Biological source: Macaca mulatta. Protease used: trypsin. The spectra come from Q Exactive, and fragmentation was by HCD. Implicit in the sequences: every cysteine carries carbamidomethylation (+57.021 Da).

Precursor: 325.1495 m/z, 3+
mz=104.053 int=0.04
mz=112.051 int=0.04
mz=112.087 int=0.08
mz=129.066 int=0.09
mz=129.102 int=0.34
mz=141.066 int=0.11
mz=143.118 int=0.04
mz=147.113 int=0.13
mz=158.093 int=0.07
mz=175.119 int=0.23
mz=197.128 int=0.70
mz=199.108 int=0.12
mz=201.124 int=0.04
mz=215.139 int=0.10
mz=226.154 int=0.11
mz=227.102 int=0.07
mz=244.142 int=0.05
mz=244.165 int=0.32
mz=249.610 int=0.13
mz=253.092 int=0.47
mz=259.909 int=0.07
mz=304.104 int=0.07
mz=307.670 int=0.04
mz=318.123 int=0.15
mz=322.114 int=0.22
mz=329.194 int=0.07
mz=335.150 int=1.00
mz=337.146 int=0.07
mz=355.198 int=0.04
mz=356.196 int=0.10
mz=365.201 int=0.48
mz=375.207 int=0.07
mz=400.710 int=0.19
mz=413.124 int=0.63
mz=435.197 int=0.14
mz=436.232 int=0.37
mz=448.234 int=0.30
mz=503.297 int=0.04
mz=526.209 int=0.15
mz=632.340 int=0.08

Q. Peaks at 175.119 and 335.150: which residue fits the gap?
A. It works out to 160.031, which fits cysteine (C) with carbamidomethylation (residue mass 160.031).

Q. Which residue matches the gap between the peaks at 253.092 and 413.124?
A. Gap 160.032: cysteine (C) with carbamidomethylation, residue mass 160.031.

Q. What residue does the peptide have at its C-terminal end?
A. It is arginine (R).

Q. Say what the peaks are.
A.
y2 335.150
b3 413.124
b2 253.092
y3 448.234
y1 175.119
y2-NH3 318.123
b4 526.209
imm(R-NH3) 112.087
y1-NH3 158.093

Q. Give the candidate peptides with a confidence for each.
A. DHCLLCR (95%)

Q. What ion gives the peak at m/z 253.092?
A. The peak at m/z 253.092 is the ion b2, which here means the first 2 residues (DH), charge 1+.

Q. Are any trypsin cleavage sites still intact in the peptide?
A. No, none.